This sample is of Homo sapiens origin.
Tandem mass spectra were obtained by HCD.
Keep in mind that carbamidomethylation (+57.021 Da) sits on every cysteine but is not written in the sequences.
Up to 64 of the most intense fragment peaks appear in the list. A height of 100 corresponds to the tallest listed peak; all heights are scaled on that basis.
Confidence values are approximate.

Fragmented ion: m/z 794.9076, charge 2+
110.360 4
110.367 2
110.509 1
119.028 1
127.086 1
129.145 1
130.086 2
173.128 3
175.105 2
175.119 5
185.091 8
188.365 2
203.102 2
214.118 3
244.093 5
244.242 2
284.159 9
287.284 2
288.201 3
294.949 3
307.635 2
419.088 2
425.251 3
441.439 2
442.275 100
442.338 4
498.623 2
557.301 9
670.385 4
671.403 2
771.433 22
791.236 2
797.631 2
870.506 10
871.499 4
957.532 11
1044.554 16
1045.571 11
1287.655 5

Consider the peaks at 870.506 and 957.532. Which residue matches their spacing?
Between the peaks lies a gap of 87.026, matching serine (S), for which the residue mass is 87.032.

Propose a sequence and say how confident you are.
TTVNESSVTLDPAVR - 99%

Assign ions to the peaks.
a2 = 175.105 | y1 = 175.119 | b2-18 = 185.091 | b2 = 203.102 | internal VN = 214.118 | internal NE = 244.093 | b3-18 = 284.159 | y4-17 = 425.251 | y4 = 442.275 | y5 = 557.301 | y6 = 670.385 | y7 = 771.433 | y8 = 870.506 | y9 = 957.532 | y12 = 1287.655

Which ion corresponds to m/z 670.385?
For m/z 670.385, the assignment is y6: the last 6 residues (LDPAVR), charge 1+.

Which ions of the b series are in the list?
b2.